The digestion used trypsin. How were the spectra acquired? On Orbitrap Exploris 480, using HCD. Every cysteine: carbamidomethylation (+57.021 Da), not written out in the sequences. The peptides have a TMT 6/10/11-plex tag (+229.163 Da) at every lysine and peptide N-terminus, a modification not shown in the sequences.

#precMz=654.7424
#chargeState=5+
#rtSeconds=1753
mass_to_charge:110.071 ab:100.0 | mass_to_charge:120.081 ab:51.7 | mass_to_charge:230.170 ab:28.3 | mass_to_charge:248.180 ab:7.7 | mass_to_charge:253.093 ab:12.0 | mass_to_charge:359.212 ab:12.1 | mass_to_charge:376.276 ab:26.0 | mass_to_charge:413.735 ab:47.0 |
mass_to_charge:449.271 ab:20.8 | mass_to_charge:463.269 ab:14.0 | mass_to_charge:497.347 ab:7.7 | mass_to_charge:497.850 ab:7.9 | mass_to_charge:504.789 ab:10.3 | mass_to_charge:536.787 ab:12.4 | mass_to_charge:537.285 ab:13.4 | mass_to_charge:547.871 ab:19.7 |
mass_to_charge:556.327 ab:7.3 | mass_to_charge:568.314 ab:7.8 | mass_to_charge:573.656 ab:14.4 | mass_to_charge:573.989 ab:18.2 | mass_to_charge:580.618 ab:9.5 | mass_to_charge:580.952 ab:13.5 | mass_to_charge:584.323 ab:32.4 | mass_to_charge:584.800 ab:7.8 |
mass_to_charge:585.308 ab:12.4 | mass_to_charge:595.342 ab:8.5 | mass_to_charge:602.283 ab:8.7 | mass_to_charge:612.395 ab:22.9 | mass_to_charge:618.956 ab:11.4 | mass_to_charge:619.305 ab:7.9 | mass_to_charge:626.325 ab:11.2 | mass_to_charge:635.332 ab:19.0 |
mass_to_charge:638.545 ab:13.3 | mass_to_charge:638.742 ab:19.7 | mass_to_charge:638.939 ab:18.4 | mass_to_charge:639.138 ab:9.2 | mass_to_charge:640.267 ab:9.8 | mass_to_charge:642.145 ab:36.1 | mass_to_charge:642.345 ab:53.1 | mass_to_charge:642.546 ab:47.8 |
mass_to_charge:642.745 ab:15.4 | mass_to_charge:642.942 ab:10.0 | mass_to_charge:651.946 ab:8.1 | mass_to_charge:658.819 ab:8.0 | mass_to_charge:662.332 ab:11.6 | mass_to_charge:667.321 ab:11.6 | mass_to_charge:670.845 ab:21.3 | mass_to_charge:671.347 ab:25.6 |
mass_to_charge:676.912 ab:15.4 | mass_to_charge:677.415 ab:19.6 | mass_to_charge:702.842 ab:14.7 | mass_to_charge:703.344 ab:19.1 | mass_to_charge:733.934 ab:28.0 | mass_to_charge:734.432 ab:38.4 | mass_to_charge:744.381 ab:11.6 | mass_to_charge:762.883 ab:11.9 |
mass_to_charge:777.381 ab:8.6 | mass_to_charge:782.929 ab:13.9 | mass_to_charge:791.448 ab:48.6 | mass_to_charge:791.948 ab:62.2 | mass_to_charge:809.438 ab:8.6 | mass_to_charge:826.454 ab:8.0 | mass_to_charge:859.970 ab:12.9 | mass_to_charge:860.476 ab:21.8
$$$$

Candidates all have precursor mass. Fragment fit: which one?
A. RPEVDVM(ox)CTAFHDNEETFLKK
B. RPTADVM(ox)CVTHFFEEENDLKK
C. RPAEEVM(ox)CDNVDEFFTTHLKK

RPEVDVM(ox)CTAFHDNEETFLKK, labeled A.

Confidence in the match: very strong
Annotated peaks: 110.071 H immonium; 120.081 F immonium; 230.170 cleaved tag; 376.276 y1; 413.735 b5^2+; 463.269 b6^2+; 497.347 y4^2+; 497.850 y4^2+ isotope; 536.787 b7^2+; 537.285 b7^2+ isotope; 547.871 y5^2+; 573.656 y10^3+; 573.989 y10^3+ isotope; 595.342 b3-NH3; 612.395 y6^2+; 658.819 b9-NH3^2+; 667.321 b9^2+; 676.912 y7^2+; 677.415 y7^2+ isotope; 702.842 b10^2+; 703.344 b10^2+ isotope; 733.934 y8^2+; 734.432 y8^2+ isotope; 782.929 y9-NH3^2+; 791.448 y9^2+; 791.948 y9^2+ isotope; 809.438 b5-NH3; 826.454 b5; 859.970 y10^2+; 860.476 y10^2+ isotope